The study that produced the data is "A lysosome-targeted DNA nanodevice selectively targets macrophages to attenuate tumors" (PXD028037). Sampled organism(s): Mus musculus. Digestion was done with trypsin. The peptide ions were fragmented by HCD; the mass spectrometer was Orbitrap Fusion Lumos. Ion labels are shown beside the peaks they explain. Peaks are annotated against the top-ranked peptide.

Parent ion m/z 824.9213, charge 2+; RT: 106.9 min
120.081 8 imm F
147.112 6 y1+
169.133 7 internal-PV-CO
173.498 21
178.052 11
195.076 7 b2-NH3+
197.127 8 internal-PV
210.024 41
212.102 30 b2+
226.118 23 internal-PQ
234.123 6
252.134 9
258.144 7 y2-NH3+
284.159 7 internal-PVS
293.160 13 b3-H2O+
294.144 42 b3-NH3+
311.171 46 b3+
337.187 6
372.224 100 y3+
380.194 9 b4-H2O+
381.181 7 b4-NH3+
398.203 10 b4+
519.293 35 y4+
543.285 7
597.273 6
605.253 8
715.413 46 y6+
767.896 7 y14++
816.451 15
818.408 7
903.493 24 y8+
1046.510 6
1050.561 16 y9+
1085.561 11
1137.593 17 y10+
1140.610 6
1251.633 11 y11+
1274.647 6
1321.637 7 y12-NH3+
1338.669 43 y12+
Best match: NPVSNSFSTPVFPQK
How sure: 99%
Modifications: none | Formula: C75H113N19O23 | Intensity explained: 76% | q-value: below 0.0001 | Measured neutral mass: 1647.828 Da